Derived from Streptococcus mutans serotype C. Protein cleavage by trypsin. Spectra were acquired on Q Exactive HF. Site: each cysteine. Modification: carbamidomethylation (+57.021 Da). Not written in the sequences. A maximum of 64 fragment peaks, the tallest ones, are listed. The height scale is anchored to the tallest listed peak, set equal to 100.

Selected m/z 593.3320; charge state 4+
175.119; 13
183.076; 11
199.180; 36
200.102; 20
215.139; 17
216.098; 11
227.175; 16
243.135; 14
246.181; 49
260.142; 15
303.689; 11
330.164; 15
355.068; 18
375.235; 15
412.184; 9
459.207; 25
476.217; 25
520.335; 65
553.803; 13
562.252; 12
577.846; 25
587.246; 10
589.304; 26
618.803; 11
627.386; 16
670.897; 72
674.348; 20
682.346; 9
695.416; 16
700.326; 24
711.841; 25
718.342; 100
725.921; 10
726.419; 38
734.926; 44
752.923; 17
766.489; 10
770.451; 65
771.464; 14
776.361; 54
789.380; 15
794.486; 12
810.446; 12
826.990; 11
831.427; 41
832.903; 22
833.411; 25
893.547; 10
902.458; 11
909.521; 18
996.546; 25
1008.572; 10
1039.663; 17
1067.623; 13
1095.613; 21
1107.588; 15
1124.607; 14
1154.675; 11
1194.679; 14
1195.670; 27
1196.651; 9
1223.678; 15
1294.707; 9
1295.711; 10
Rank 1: MKTDIEIAQSVDLRPITNVVK (0.99)
PTMs: none
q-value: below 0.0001
Protein match: Formate--tetrahydrofolate ligase (fhs, Q59925)
Neutral mass: 2369.299 Da
Order not fixed by the main ion series: M1-K2, T3-D4, L13-V19, V20-K21
Annotation: y_2 (246.181), y_9 (1039.663), y_9++ (520.335), y_10++ (577.846), y_11++ (627.386), y_12++ (670.897), y_13++ (734.926), y_14++ (770.451), y_15++ (826.990), b_2 (260.142), b_4 (476.217), b_5 (589.304), b_6 (718.342), b_7 (831.427), b_8 (902.458), y_13-H2O++ (725.921), y_13-NH3++ (726.419), b_6-H2O (700.326), int. AQ (200.102), int. IT (215.139), int. QS (216.098), int. IE (243.135), int. TDI (330.164), int. TDIE (459.207)